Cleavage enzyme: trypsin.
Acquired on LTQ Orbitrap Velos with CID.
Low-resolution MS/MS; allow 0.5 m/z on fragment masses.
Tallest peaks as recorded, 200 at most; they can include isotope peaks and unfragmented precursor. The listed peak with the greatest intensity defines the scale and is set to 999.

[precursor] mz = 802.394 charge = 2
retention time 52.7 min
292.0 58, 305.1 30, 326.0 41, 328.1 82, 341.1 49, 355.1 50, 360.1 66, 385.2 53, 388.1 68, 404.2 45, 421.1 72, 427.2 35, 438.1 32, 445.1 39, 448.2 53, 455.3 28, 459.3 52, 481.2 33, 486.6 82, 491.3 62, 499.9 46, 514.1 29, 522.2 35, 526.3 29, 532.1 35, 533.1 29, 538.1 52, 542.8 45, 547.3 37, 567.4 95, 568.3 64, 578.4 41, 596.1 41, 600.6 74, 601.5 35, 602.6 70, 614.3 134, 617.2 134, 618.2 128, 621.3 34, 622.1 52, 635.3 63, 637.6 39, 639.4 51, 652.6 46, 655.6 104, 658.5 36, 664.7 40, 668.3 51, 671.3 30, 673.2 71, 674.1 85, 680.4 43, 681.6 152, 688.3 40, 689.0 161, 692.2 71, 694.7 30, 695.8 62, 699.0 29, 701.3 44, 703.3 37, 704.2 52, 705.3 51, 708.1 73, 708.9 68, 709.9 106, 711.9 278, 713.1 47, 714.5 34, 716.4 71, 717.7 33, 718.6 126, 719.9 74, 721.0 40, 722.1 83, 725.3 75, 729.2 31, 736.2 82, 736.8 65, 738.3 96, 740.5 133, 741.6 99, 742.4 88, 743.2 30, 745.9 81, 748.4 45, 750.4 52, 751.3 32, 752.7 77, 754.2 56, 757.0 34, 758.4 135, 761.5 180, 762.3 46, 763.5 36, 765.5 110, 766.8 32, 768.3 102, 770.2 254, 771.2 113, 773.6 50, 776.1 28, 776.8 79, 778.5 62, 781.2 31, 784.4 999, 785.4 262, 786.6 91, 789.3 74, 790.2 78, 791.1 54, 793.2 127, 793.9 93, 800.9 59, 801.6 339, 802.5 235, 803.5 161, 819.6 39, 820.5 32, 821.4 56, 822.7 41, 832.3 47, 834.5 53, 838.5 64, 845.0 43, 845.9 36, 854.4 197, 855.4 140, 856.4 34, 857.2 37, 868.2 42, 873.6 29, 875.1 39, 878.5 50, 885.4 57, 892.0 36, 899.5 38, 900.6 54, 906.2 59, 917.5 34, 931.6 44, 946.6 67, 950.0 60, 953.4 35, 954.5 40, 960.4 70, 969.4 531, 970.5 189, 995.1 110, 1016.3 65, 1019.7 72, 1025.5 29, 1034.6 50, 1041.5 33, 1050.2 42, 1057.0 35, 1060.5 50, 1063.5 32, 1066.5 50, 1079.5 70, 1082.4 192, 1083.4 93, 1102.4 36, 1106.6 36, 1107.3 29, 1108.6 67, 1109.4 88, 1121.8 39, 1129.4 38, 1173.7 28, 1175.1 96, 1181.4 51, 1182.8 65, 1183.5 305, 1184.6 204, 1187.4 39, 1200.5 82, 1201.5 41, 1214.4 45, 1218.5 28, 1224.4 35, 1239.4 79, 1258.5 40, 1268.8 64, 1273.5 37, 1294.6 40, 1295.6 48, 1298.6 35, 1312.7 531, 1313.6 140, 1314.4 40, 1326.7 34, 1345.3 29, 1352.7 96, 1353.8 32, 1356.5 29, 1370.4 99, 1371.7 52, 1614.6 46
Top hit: YQETLDSSIYGISK (0.99)
PTMs: none | Elemental formula: C71H110N16O26 | Explained intensity: 21% | Cleavages seen: 8 of 13
Fragment annotation:
969.4: y_9
1312.7: y_12
1183.5: y_11
1184.6: y_11 iso1
854.4: y_8
1082.4: y_10
970.5: y_9 iso1
1313.6: y_12 iso1
617.2: b_5-H2O
793.2: precursor-H2O++
567.4: y_5
1083.4: y_10 iso1
1200.5: b_10
1239.4: b_11-H2O
421.1: b_3
635.3: b_5
292.0: b_2
1295.6: y_12-NH3
404.2: y_4
680.4: y_6
1201.5: b_10 iso1
1294.6: y_12-H2O
522.2: b_4